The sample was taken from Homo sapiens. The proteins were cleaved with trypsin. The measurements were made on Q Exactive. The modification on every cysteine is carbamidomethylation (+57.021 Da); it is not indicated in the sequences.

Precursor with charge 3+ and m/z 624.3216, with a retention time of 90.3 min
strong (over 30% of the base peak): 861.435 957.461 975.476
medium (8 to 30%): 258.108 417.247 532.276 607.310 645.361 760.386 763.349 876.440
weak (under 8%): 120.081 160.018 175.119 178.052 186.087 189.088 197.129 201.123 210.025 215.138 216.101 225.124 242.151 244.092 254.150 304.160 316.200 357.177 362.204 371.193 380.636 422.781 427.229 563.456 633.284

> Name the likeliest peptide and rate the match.
ANLQIDQINTDLN[+0.9840]LER, confident, 99%

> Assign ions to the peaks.
m/z 175.12: y1
m/z 186.09: b2
m/z 216.10: int NT
m/z 242.15: int LQ
m/z 244.09: int DQ
m/z 304.16: y2
m/z 357.18: int QID
m/z 417.25: y3
m/z 427.23: b4
m/z 532.28: y4
m/z 645.36: y5
m/z 760.39: y6
m/z 861.44: y7
m/z 957.46: y8-H2O
m/z 975.48: y8